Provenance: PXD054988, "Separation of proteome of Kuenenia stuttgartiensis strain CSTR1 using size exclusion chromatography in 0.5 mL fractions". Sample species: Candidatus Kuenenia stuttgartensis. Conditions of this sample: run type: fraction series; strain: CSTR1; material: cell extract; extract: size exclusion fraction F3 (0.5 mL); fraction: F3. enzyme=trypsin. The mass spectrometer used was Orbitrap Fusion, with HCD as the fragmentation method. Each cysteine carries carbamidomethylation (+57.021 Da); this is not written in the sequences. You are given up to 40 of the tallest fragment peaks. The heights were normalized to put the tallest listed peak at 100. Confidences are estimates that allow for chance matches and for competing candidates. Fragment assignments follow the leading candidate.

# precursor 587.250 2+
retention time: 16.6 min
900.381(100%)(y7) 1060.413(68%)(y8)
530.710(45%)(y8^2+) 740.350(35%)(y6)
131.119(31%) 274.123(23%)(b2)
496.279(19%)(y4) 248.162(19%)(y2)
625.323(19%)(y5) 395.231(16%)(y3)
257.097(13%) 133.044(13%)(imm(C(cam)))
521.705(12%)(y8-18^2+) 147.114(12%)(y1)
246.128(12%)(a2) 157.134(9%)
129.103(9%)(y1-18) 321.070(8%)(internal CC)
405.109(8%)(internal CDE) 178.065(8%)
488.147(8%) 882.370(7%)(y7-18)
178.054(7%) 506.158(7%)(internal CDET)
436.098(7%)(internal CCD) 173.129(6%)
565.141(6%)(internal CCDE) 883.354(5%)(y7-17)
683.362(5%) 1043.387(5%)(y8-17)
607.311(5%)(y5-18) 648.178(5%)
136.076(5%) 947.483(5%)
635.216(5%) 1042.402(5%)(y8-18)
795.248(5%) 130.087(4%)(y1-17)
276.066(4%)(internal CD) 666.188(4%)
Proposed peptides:
#1 ICCDETFTK 99%
Modifications: only the fixed ones
Elemental formula: C48H76N12O18S2
Bonds covered: 8 of 8
Order not fixed by the main ion series: none